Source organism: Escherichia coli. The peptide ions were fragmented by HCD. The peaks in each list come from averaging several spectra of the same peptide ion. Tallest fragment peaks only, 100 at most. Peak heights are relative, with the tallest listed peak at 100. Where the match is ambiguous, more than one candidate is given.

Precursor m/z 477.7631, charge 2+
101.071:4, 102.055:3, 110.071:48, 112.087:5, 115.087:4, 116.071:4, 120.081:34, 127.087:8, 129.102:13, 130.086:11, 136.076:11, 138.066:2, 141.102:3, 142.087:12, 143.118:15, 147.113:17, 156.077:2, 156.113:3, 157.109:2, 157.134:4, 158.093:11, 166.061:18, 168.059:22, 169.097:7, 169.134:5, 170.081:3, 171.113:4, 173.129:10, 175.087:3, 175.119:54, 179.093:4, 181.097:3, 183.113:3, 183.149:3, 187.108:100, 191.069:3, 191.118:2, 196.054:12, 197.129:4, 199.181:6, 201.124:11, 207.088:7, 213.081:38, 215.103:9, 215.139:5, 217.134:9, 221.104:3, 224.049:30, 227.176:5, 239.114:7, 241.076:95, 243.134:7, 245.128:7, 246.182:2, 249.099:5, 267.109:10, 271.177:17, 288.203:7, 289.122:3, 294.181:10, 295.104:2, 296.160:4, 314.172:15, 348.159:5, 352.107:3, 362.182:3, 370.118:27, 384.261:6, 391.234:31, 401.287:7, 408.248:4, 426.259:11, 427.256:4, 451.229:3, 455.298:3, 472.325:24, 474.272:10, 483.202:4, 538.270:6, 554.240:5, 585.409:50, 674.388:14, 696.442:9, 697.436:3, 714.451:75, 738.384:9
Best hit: CHELALLR (0.99)
PTMs: none
Formula: C41H71N13O11S
Calculated mass: 953.5117 Da
Share of listed intensity explained: 52%
Backbone bonds with an ion: 7 of 7
Protein match: 5-methyltetrahydropteroyltriglutamate--homocysteine methyltransferase (metE, P25665)
Taxon: Escherichia coli
Explained peaks: imm. E (102.055); imm. H (110.071); imm. R-NH3 (112.087); y1-H2O (157.109); y1-NH3 (158.093); y1 (175.119); int(LL-CO) (199.181); a2 (213.081); int(EL-CO) (215.139); int(LL) (227.176); int(HE-CO) (239.114); b2 (241.076); int(EL) (243.134); int(HE-H2O) (249.099); int(HE) (267.109); y2-NH3 (271.177); y2 (288.203); int(ELA-H2O) (296.160); int(ELA) (314.172); b3-H2O (352.107); b3 (370.118); y3-NH3 (384.261); y3 (401.287); y7 2+ (426.259); int(ELAL) (427.256); int(HELA) (451.229); y4-NH3 (455.298); y4 (472.325); b4 (483.202); b5 (554.240); y5 (585.409); y6-H2O (696.442); y6-H2O 13C (697.436); y6 (714.451)